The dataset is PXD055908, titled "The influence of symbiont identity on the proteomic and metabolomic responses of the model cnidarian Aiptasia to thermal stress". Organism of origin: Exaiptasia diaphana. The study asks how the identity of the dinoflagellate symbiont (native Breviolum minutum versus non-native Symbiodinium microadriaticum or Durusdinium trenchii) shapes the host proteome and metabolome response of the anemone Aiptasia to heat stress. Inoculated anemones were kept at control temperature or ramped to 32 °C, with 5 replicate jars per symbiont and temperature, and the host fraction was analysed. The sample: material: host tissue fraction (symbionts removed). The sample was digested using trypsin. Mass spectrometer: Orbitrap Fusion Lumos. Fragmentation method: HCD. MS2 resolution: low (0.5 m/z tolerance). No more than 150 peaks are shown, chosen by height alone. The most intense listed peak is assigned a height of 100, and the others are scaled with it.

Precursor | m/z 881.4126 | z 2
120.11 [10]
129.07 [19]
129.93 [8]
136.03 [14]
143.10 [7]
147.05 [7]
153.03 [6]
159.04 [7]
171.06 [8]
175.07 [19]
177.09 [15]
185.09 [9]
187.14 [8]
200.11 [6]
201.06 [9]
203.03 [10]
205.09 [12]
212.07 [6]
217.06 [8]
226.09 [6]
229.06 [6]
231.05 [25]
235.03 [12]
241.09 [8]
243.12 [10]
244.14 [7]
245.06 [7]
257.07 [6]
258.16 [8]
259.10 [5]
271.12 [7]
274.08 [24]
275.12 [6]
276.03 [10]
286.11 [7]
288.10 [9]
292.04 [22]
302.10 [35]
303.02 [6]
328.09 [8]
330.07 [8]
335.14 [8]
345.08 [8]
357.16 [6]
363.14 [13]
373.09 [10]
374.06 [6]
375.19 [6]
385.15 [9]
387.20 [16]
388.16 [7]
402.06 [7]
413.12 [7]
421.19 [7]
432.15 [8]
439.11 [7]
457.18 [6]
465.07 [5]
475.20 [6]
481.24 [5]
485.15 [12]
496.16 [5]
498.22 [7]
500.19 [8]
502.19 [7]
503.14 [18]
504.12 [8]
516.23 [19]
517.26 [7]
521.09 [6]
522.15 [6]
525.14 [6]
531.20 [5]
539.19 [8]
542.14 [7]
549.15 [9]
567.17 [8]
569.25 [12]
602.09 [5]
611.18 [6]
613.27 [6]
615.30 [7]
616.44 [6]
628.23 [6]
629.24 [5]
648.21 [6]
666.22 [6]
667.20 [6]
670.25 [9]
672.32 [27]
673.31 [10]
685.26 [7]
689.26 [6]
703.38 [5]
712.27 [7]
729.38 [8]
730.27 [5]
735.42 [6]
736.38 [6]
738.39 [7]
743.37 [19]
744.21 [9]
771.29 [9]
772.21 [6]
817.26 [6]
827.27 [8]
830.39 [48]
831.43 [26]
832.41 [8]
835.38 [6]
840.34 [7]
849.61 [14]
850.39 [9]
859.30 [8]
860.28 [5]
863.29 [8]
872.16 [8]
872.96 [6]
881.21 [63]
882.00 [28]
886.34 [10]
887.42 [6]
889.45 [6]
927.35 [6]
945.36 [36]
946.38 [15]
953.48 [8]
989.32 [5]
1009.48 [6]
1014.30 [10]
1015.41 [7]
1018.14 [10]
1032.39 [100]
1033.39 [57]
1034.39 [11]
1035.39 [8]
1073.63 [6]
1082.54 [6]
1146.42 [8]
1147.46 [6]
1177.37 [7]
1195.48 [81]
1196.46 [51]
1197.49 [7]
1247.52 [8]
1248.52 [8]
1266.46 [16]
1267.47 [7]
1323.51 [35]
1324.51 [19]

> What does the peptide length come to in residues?
Residue count: 17.

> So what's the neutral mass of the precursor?
The expression (m/z − 1.00728) × 2 evaluates to 1760.811 Da.

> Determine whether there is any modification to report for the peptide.
Yes, modified as follows: oxidation on M4.

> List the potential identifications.
GFSM(ox)GAYSDSAGVEVIR (very high)

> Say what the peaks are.
120.11	immonium F
136.03	immonium Y
175.07	y1
177.09	a2
205.09	b2
271.12	y2-NH3
274.08	b3-H2O
288.10	y2
292.04	b3
387.20	y3
439.11	b4
496.16	b5
498.22	y4-H2O
516.23	y4
517.26	y4 13C
539.19	a6
549.15	b6-H2O
567.17	b6
615.30	y5
672.32	y6
673.31	y6 13C
712.27	b7-H2O
743.37	y7
744.21	y7 13C
817.26	b8
830.39	y8
831.43	y8 13C
945.36	y9
946.38	y9 13C
1032.39	y10
1033.39	y10 13C
1195.48	y11
1196.46	y11 13C
1248.52	y12-H2O
1266.46	y12
1267.47	y12 13C
1323.51	y13
1324.51	y13 13C

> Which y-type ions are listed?
y1, y2, y3, y4, y5, y6, y7, y8, y9, y10, y11, y12 and y13.

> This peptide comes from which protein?
alanine transaminase (A0A913XAF4), residues 138 to 154; the same sequence is also encoded elsewhere (other genes: 3).

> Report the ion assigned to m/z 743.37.
The ion y7 accounts for m/z 743.37: the last 7 residues (AGVEVIR), charge 1+.